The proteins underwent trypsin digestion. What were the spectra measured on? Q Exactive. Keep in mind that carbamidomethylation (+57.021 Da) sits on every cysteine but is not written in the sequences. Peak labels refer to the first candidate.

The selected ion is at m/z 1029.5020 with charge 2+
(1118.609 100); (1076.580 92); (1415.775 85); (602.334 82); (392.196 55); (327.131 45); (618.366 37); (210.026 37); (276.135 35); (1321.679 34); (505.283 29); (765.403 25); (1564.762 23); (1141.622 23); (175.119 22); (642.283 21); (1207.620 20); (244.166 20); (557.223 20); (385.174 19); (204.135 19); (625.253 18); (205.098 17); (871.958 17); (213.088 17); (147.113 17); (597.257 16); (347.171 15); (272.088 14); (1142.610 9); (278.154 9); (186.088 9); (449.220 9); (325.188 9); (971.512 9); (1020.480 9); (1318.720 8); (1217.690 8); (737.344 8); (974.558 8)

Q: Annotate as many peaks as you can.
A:
| m/z | ion |
|---|---|
| 147.113 | y1 |
| 205.098 | b2 |
| 276.135 | b3 |
| 278.154 | y2 |
| 325.188 | PAGV internal |
| 347.171 | GAFA internal |
| 505.283 | y5 |
| 602.334 | y6 |
| 737.344 | b7 |
| 765.403 | y7 |
| 1020.480 | prec-H2O++ |
| 1076.580 | y10 |
| 1207.620 | y11 |
| 1321.679 | y12 |
| 1564.762 | y14 |

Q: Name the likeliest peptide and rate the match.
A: FGAFAGWNMPLTYPAGVMK (confident, 98%)